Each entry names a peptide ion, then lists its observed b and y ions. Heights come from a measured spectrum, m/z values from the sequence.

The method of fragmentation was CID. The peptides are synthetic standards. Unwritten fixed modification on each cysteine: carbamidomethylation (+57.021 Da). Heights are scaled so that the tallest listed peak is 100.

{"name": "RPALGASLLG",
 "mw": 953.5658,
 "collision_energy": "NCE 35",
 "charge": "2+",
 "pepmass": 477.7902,
 "peak_list": [[440.274, 100, "b9 2+"], [766.457, 26, "b8"], [383.732, 21, "b8 2+"], [189.123, 5, "y2"], [460.277, 2, "y5"], [566.341, 2, "b6"], [653.373, 2, "b7"], [389.239, 1, "y4"], [438.282, 1, "b4"]]}

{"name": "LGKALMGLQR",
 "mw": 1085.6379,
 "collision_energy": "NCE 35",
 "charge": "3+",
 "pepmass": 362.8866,
 "peak_list": [[487.284, 100, "y9 2+"], [473.283, 87, "y4"], [303.178, 64, "y2"], [307.688, 38, "b6 2+"], [237.145, 24, "y4 2+"], [614.369, 14, "b6"], [416.262, 12, "y3"], [483.329, 12, "b5"], [458.773, 11, "y8 2+"], [392.741, 10, "b8 2+"], [671.391, 8, "b7"], [171.113, 7, "b2"], [336.199, 7, "b7 2+"], [208.634, 5, "y3 2+"], [604.324, 5, "y5"], [175.119, 3, "y1"], [242.168, 3, "b5 2+"], [299.208, 3, "b3"], [456.770, 3, "b9 2+"], [185.626, 2, "b4 2+"], [370.245, 2, "b4"], [394.726, 1, "y7 2+"], [788.445, 1, "y7"]]}

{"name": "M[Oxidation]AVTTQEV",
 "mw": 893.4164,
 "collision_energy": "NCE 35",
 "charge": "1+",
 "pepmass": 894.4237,
 "peak_list": [[777.345, 100, "b7"], [648.302, 47, "b6"], [577.283, 46, "y5"], [676.351, 18, "y6"], [318.148, 12, "b3"], [419.196, 12, "b4"], [520.244, 10, "b5"], [476.235, 9, "y4"], [375.187, 8, "y3"]]}

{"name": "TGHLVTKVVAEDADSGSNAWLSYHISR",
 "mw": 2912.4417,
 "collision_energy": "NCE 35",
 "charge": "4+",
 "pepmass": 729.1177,
 "peak_list": [[796.876, 100, "y14 2+"], [762.389, 96, "y6"], [989.948, 94, "y18 2+"], [889.908, 88, "y16 2+"], [926.955, 82, "b19 2+"], [832.395, 69, "y15 2+"], [875.473, 65, "y7"], [835.750, 59, "y23 3+"], [873.445, 53, "y24 3+"], [836.499, 51, "b8"], [695.847, 49, "y12 2+"], [954.430, 47, "y17 2+"], [661.359, 39, "b13 2+"], [568.327, 35, "b11 2+"], [739.363, 35, "y13 2+"], [891.437, 35, "b18 2+"], [508.288, 31, "b5"], [512.294, 29, "y4"], [667.336, 29, "y11 2+"], [675.357, 29, "y5"], [718.027, 29, "b21 3+"], [718.873, 29, "b14 2+"], [693.324, 27, "y19 3+"], [935.567, 27, "b9"], [625.841, 24, "b12 2+"], [802.728, 24, "y22 3+"], [847.079, 24, "b24 3+"], [409.219, 22, "b4"], [618.306, 22, "b19 3+"], [1039.482, 22, "y19 2+"], [1061.553, 22, "y8"], [418.753, 20, "b8 2+"], [468.287, 20, "b9 2+"], [913.784, 16, "b26 3+"], [1006.604, 16, "b10"], [296.135, 14, "b3"], [438.240, 14, "y7 2+"], [636.622, 14, "y17 3+"], [660.301, 14, "y18 3+"], [790.899, 14, "b16 2+"], [938.139, 14, "y26 3+"], [375.235, 12, "y3"], [503.806, 12, "b10 2+"], [609.336, 12, "b6"], [623.820, 12, "y10 2+"], [680.332, 12, "b20 3+"], [769.045, 12, "y21 3+"], [834.415, 12, "b17 2+"], [531.280, 10, "y8 2+"], [737.430, 10, "b7"], [747.038, 10, "b22 3+"], [1019.995, 10, "b20 2+"], [381.698, 8, "y6 2+"], [527.602, 8, "b16 3+"], [593.608, 8, "y16 3+"], [801.392, 8, "b23 3+"], [262.151, 6, "y2"], [566.799, 6, "y9 2+"], [594.627, 6, "b18 3+"], [919.131, 6, "y25 3+"], [1132.590, 6, "y9"], [1135.647, 6, "b11"], [256.651, 4, "y4 2+"], [369.219, 4, "b7 2+"], [416.216, 4, "y10 3+"], [417.563, 4, "b12 3+"], [445.226, 4, "y11 3+"], [1076.537, 4, "b21 2+"], [1089.016, 4, "y20 2+"], [338.182, 2, "y5 2+"], [354.522, 2, "y8 3+"], [441.242, 2, "b13 3+"], [464.234, 2, "y12 3+"], [493.244, 2, "y13 3+"], [555.266, 2, "y15 3+"], [556.613, 2, "b17 3+"]]}

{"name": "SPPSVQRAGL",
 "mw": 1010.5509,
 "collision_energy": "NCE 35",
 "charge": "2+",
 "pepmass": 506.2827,
 "peak_list": [[414.240, 100, "y8 2+"], [827.473, 95, "y8"], [462.767, 43, "y9 2+"], [544.320, 25, "y5"], [730.421, 19, "y7"], [185.092, 15, "b2"], [440.735, 12, "b9 2+"], [416.262, 11, "y4"], [412.225, 10, "b8 2+"], [643.389, 10, "y6"], [468.245, 7, "b5"], [596.304, 5, "b6"], [282.145, 4, "b3"], [752.405, 4, "b7"], [369.177, 3, "b4"], [376.706, 2, "b7 2+"], [823.442, 2, "b8"], [189.123, 1, "y2"], [260.160, 1, "y3"]]}

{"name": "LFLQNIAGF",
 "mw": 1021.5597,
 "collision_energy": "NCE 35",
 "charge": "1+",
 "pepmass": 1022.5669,
 "peak_list": [[729.429, 100, "b6"], [800.466, 97, "b7"], [857.488, 59, "b8"], [616.345, 32, "b5"], [762.414, 30, "y7"], [649.330, 9, "y6"], [521.272, 6, "y5"], [407.229, 3, "y4"], [502.302, 3, "b4"], [909.483, 3, "y8"]]}

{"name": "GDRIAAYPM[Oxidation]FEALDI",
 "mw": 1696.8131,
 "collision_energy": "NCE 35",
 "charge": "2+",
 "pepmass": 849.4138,
 "peak_list": [[747.378, 100, "b7"], [951.449, 73, "y8"], [726.353, 59, "b13 2+"], [783.867, 58, "b14 2+"], [584.315, 24, "b6"], [820.903, 17, "y14 2+"], [1114.513, 16, "y9"], [669.811, 11, "b12 2+"], [513.278, 8, "b5"], [707.361, 8, "y6"], [1267.578, 8, "b11"], [1338.615, 7, "b12"], [1185.550, 6, "y10"], [991.467, 5, "b9"], [1138.535, 5, "b10"], [634.292, 4, "b11 2+"], [360.213, 3, "y3"], [442.241, 3, "b4"], [560.293, 3, "y5"], [1451.699, 3, "b13"], [329.157, 2, "b3"], [431.250, 2, "y4"], [1256.587, 2, "y11"], [763.390, 1, "y13 2+"]]}

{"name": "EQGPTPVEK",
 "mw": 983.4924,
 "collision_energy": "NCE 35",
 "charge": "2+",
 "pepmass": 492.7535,
 "peak_list": [[472.277, 100, "y4"], [727.398, 73, "y7"], [364.203, 24, "y7 2+"], [276.155, 23, "y2"], [670.377, 19, "y6"], [258.108, 15, "b2"], [335.692, 12, "y6 2+"], [573.324, 10, "y5"], [147.113, 7, "y1"], [709.352, 3, "b7"], [375.224, 2, "y3"], [428.232, 2, "y8 2+"], [838.394, 2, "b8"], [315.130, 1, "b3"]]}

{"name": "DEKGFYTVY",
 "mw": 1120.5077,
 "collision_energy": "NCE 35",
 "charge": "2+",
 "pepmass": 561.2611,
 "peak_list": [[940.441, 100, "b8"], [182.081, 29, "y1"], [470.724, 29, "b8 2+"], [841.373, 21, "b7"], [740.325, 18, "b6"], [577.262, 15, "b5"], [545.261, 12, "y4"], [281.150, 9, "y2"], [382.197, 7, "y3"], [877.445, 6, "y7"], [421.190, 4, "b7 2+"], [373.172, 3, "b3"], [245.077, 2, "b2"], [439.226, 1, "y7 2+"], [749.350, 1, "y6"]]}

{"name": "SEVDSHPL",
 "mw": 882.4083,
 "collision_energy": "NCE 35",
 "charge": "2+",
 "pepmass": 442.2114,
 "peak_list": [[667.341, 100, "y6"], [217.082, 55, "b2"], [568.273, 36, "y5"], [316.150, 13, "b3"], [453.246, 7, "y4"], [431.177, 6, "b4"], [334.174, 4, "y6 2+"], [229.155, 3, "y2"], [398.695, 3, "y7 2+"], [366.214, 2, "y3"], [376.664, 2, "b7 2+"], [655.268, 2, "b6"]]}